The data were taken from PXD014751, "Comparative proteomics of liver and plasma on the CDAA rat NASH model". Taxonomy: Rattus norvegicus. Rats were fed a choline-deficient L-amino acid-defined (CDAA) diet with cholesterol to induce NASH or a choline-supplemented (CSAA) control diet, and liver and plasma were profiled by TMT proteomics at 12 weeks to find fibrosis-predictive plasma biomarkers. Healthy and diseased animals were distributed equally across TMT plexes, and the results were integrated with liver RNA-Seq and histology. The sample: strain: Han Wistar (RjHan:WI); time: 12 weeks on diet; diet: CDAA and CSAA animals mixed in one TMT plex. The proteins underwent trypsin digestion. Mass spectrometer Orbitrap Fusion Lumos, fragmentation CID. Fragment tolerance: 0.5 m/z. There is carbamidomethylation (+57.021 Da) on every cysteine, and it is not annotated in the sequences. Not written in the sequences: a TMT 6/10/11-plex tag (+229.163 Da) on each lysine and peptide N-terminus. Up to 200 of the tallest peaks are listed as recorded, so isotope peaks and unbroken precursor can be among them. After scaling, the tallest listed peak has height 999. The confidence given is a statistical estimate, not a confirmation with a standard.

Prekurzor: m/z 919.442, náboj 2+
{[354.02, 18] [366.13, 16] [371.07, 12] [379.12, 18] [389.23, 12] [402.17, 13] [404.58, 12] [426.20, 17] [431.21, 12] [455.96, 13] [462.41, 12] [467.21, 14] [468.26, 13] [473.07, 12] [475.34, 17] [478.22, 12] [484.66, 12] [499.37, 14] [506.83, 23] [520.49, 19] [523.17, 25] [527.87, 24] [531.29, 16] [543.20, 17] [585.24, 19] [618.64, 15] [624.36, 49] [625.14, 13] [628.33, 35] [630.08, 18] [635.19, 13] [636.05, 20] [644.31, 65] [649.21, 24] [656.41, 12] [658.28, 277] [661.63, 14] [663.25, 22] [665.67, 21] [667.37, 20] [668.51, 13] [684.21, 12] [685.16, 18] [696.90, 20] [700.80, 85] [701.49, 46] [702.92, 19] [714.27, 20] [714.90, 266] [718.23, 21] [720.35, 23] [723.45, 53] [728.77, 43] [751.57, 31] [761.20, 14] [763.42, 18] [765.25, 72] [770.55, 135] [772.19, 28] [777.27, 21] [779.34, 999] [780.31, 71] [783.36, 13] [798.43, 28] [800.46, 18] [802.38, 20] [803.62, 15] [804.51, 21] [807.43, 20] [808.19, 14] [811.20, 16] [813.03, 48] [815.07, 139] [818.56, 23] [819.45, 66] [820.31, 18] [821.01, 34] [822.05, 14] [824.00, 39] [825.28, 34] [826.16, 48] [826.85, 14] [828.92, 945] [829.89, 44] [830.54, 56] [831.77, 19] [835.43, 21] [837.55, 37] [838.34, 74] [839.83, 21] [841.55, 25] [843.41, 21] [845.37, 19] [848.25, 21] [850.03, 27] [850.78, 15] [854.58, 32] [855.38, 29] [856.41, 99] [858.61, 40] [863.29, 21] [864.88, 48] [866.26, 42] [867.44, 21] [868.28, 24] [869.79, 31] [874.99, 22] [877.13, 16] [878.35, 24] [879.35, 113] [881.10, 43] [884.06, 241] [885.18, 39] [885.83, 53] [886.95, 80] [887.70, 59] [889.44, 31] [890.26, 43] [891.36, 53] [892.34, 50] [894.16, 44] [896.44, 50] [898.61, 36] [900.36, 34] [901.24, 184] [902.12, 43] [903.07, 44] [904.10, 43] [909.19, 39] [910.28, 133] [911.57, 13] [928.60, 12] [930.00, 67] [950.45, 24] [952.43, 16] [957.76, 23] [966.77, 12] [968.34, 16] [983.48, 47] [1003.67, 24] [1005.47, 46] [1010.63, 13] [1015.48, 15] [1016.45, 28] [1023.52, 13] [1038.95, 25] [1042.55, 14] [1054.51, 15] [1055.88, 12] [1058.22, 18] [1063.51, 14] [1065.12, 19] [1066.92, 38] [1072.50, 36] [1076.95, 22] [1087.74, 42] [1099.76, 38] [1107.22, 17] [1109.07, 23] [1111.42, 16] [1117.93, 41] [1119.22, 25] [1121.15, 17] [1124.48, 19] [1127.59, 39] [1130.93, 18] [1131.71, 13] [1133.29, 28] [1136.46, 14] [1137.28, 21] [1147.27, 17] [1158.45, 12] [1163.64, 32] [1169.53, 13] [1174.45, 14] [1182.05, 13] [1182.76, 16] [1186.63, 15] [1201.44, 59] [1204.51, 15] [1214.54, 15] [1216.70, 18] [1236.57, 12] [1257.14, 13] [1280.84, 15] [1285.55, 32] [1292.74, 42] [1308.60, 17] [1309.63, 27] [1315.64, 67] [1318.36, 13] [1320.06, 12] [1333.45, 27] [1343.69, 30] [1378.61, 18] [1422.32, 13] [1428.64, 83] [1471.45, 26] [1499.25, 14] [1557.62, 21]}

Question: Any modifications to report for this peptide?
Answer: No, nothing to report.

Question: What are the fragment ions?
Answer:
523.17  y4
1343.69  y11
624.36  b4
723.45  b5
838.34  b6
1072.50  b8
1201.44  b9
1315.64  b10
658.28  b10^2
1428.64  b11
714.90  b11^2
1557.62  b12
779.34  b12^2
828.92  b13^2
770.55  b12-18^2
910.28  prec-18^2

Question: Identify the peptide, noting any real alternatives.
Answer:
1. HGAEVDSFENIEVY, probability 0.99

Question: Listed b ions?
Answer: b4, b5, b6, b8, b9, b10, b11, b12 and b13.

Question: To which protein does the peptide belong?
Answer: Ectonucleotide pyrophosphatase/phosphodiesterase family member 1 (Enpp1, Q924C3), residues 539 to 552.